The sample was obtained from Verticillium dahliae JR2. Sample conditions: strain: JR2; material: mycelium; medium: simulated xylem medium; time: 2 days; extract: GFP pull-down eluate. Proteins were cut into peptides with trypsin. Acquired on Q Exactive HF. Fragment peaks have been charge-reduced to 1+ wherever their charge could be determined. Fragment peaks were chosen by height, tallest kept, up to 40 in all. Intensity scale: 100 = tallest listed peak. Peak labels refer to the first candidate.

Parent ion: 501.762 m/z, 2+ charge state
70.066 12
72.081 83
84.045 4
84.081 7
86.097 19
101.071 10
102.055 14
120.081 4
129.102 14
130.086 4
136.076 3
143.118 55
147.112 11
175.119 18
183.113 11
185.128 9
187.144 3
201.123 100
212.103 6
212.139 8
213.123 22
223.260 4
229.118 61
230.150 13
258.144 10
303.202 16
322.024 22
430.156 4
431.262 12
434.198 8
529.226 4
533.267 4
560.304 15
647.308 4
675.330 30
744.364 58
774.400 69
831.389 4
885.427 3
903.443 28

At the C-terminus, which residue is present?
The residue is lysine (K).

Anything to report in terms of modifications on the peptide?
No reportable modification.

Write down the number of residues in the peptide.
Number of residues: 9.

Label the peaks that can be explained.
201.123 = a2+, 72.081 = immonium V, 774.400 = y7+, 229.118 = b2+, 675.330 = y6+, 903.443 = y8+, 303.202 = y3+, 560.304 = y5+, 102.055 = immonium E, 129.102 = y1-H2O+, 431.262 = y4+, 147.112 = y1+, 101.071 = immonium Q, 84.081 = immonium K-NH3, 84.045 = immonium E-H2O, 430.156 = internal-DEQG, 130.086 = y1-NH3+, 885.427 = y8-H2O+

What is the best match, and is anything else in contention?
VEVDEQGVK (90%)

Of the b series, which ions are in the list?
b2.

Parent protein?
Glycine cleavage system H protein (BJF96_g6747, A0A444RTN4), residues 147 to 155.

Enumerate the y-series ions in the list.
y1, y3, y4, y5, y6, y7 and y8.

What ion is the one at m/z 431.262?
The peak at m/z 431.262 is the ion y4+, which here means the last 4 residues (QGVK), charge 1+.